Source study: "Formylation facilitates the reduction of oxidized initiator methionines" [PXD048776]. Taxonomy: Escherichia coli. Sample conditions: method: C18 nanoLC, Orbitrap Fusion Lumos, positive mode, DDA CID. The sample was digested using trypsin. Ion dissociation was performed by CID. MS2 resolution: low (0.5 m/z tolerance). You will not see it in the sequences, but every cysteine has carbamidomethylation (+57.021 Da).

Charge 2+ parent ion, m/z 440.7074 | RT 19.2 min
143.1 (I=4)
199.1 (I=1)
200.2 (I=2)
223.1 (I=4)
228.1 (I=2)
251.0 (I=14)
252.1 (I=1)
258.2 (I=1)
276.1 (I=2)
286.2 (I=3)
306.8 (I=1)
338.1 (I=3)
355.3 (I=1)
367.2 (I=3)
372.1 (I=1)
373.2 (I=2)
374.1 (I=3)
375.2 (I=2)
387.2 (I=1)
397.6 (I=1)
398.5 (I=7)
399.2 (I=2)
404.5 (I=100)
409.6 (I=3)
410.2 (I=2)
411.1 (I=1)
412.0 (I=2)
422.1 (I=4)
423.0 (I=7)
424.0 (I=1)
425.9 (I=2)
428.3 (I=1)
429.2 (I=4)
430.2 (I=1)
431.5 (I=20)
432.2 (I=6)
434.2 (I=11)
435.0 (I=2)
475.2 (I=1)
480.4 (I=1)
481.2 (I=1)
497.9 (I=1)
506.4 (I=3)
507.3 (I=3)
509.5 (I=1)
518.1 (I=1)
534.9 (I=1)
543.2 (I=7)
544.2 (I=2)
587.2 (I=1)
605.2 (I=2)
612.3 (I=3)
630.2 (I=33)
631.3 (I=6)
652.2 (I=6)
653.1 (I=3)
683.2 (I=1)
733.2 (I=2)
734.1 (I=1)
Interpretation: SM[Dioxidation]SPAVEK (confidence 0.90)
Modifications: dioxidation on M2; Calculated mass: 879.4008 Da; Mass error: -0.6 ppm; Explained intensity: 33%; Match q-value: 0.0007; Protein match: Ribosome-recycling factor (frr, P0A807); Organism: Escherichia coli; Neutral mass: 879.400 Da; Residues whose order the peaks leave open: S1-M2, A5-V6, E7-K8
Identified fragments: 543.2: y5, 630.2: y6, 251.0: b2, 338.1: b3, 435.0: b4, 605.2: b6, 429.2: y4-NH3, 612.3: y6-H2O, 223.1: a2, 431.5: prec-H2O 2+, 430.2: y4-NH3 isotope, 544.2: y5 isotope, 631.3: y6 isotope